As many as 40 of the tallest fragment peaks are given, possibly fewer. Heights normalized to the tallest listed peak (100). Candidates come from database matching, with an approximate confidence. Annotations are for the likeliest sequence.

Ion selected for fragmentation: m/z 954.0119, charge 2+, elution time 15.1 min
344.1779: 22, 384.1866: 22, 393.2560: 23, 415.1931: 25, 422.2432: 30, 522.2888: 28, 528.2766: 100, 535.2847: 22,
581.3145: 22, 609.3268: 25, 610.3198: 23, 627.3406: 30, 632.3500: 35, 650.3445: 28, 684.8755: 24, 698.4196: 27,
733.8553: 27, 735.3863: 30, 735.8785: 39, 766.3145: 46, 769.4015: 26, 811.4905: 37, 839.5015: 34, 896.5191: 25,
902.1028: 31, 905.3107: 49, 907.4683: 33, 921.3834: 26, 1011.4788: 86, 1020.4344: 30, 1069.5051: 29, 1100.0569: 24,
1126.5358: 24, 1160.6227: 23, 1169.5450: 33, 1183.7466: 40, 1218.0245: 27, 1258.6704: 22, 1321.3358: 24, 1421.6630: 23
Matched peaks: {"1011.4788": "y8", "415.1931": "b4", "528.2766": "b5", "627.3406": "b6", "839.5015": "b8", "896.5191": "b9", "609.3268": "b6-18", "610.3198": "b6-17"}
What it could be:
1. SVNNIVVLGPEQFYATR (high)
PTMs: none | Formula: C86H135N23O26 | Cleavages seen: 5 of 16 | Order not shown by the fragments: S1-N4, V7-L8, P10-R17

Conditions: The protein sample was treated with trypsin for digestion.